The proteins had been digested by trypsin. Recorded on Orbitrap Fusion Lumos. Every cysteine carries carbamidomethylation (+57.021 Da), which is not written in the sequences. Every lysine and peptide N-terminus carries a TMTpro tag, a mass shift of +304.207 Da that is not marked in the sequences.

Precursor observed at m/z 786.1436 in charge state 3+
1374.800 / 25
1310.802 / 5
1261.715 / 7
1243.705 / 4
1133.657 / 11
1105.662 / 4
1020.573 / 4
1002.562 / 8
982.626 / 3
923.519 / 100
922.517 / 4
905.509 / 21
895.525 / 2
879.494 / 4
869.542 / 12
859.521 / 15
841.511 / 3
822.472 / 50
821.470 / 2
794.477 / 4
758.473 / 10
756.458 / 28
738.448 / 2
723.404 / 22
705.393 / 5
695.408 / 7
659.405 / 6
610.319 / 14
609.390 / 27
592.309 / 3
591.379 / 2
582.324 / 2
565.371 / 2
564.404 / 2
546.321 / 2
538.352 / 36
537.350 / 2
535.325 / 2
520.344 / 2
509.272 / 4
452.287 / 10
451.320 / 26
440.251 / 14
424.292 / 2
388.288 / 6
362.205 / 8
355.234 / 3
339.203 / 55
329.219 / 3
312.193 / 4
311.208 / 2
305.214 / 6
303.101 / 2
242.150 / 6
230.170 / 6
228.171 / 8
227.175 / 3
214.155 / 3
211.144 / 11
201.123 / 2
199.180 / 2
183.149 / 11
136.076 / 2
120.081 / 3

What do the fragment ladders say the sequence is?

The precursor at m/z 786.1436, charge 3+, has a neutral mass of 2355.409 Da.

y fragments, read from the C-terminus, starting with one water and one proton (19.018):
y1 451.320: +432.302 = K(+304.21)
y2 538.352: +87.032 = S
y3 609.390: +71.038 = A
y4 756.458: +147.068 = F
y5 869.542: +113.084 = L/I
y6 982.626: +113.084 = L/I
MH+ exceeds the last y ion by 1373.79, corresponding to residues not identified by this step

Reading from the N-terminal end, the b series starts at a proton (1.007):
b2 509.272: +508.265 = a gap consistent with G + M(+15.99), after taking off the terminal +304.21
b3 610.319: +101.047 = T
b4 723.404: +113.085 = L/I
b5 822.472: +99.068 = V
b6 923.519: +101.047 = T
b7 1020.573: +97.054 = P
b8 1133.657: +113.084 = L/I
b9 1261.715: +128.058 = Q
b10 1374.800: +113.085 = L/I

Reading, N- to C-terminus: <508.265>TLVTPLQLLLFASK (unresolved stretches are given as masses). Mass does not tell L from I, so L stands for either.

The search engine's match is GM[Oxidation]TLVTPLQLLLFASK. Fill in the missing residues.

508.265 Da is [TMTpro]-GM[Oxidation], whose residues add up to 508.264.
Calculated mass 2355.410 Da; observed 2355.409 Da.

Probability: 0.99
Fragment matches:
y1+ +K: 451.320
y2+ +S: 538.352
y3+ +A: 609.390
y4+ +F: 756.458
y5+ +L: 869.542
y6+ +L: 982.626
b2+ +GM[Oxidation]: 509.272
b3+ +T: 610.319
b4+ +L: 723.404
b5+ +V: 822.472
b6+ +T: 923.519
b7+ +P: 1020.573
b8+ +L: 1133.657
b9+ +Q: 1261.715
b10+ +L: 1374.800
y2-H2O+: 520.344
y3-H2O+: 591.379
y4-H2O+: 738.448
b3-CH4SO+: 546.321
b3-H2O+: 592.309
b4-CH4SO+: 659.405
b4-H2O+: 705.393
b5-CH4SO+: 758.473
b6-CH4SO+: 859.521
b6-H2O+: 905.509
b7-H2O+: 1002.562
b9-H2O+: 1243.705
b10-CH4SO+: 1310.802
a3+: 582.324
a4+: 695.408
a5+: 794.477
a6+: 895.525
a8+: 1105.662
int. PL-CO: 183.149
int. LL-CO: 199.180
int. VT: 201.123
int. PL: 211.144
int. LQ-CO: 214.155
int. LL: 227.175
int. LQ: 242.150
int. TPL: 312.193
int. PLQ: 339.203
int. LQL: 355.234
int. TPLQ: 440.251
int. PLQL: 452.287
int. PLQLL: 565.371
immonium F: 120.081
tag ion: 305.214